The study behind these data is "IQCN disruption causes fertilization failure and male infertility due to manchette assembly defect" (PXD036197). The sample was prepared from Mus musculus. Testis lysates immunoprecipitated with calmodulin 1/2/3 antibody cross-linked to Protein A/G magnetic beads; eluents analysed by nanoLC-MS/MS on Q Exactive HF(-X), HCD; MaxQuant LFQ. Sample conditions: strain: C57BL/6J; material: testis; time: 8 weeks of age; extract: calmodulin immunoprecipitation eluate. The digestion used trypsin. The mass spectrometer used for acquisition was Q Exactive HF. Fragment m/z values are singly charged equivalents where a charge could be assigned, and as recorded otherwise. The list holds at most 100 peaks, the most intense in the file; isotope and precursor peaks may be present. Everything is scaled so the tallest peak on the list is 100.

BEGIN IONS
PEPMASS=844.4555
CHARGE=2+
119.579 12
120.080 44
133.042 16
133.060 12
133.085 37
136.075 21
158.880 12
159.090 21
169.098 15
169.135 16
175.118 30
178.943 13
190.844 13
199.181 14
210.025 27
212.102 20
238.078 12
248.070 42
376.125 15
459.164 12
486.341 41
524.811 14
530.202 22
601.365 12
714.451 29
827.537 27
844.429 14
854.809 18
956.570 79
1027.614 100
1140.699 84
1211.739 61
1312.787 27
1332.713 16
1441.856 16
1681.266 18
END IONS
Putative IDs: {"SC(cam)QTALAEILDVLVR": 0.99}
PTMs: carbamidomethylation on C2 | Calculated mass: 1686.8975 Da | Error: -0.6 ppm | Intensity explained: 61% | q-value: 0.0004 | Source protein: Isoleucine--tRNA ligase, mitochondrial (Iars2, Q8BIJ6) | Species: Mus musculus | Measured neutral mass: 1686.896 Da
Peak assignments: y1 (175.118) | y4 (486.341) | y5 (601.365) | y6 (714.451) | y7 (827.537) | y8 (956.570) | y9 (1027.614) | y10 (1140.699) | y11 (1211.739) | y12 (1312.787) | b2 (248.070) | b3 (376.125) | b4-H2O (459.164) | b5-H2O (530.202) | C(cam) immonium (133.042)